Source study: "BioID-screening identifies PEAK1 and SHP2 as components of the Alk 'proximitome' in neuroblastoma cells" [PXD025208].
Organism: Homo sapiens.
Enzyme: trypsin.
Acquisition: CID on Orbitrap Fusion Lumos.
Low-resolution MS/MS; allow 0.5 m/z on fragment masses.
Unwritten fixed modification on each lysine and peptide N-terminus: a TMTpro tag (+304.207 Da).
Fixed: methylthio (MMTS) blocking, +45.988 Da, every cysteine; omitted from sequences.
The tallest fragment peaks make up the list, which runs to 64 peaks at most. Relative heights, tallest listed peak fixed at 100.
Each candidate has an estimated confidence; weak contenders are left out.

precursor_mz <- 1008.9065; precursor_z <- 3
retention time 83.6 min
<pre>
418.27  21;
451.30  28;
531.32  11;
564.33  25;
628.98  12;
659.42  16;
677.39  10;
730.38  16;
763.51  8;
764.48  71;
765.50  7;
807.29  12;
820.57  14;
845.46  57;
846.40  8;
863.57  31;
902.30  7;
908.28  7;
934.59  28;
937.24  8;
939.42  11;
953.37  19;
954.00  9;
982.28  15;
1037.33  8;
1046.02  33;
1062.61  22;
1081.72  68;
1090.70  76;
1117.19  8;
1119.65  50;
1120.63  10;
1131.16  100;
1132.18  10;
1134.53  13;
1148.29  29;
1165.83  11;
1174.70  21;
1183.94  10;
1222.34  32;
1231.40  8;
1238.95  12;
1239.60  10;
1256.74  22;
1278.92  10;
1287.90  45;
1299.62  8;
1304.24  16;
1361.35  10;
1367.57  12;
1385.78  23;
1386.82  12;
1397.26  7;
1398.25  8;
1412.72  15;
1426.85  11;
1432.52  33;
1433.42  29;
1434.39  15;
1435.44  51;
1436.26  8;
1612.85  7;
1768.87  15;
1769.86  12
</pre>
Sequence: IIQAN(+0.98)GYSFINIEHGQAVSLLK [near certain]
Elemental formula: C126[13C]14H224N30[15N]4O39
Monoisotopic mass: 3023.6941 Da
Precursor error: +1.2 ppm
Explained intensity: 79%
Bonds covered: 19 of 21
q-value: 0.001
Source protein: Erbin (ERBIN, Q96RT1)
Protein's organism: Homo sapiens
Residues the ladder does not order: Y7-S8, N11-I12
Ion assignments:
m/z 451.30: y1
m/z 564.33: y2
m/z 677.39: y3
m/z 764.48: y4
m/z 863.57: y5
m/z 934.59: y6
m/z 1062.61: y7
m/z 1119.65: y8
m/z 1256.74: y9
m/z 628.98: y9^2+
m/z 1385.78: y10
m/z 1612.85: y12
m/z 807.29: y12^2+
m/z 937.24: y14^2+
m/z 1090.70: y17^2+
m/z 1148.29: y18^2+
m/z 1183.94: y19^2+
m/z 1304.24: y21^2+
m/z 418.27: b1
m/z 531.32: b2
m/z 659.42: b3
m/z 730.38: b4
m/z 845.46: b5
m/z 902.30: b6
m/z 1299.62: b9
m/z 1412.72: b10
m/z 820.57: b12^2+
m/z 1768.87: b13
m/z 953.37: b14^2+
m/z 982.28: b15^2+
m/z 1046.02: b16^2+
m/z 1081.72: b17^2+
m/z 1131.16: b18^2+
m/z 1231.40: b20^2+
m/z 1287.90: b21^2+
m/z 1134.53: b8-H2O
m/z 1222.34: b20-H2O^2+
m/z 1174.70: b19^2+ or y19-H2O^2+
m/z 1239.60: y9-NH3 or y20-NH3^2+
m/z 765.50: y4 M+1
m/z 846.40: b5 M+1
m/z 1120.63: y8 M+1
m/z 1386.82: y10 M+1
m/z 1769.86: b13 M+1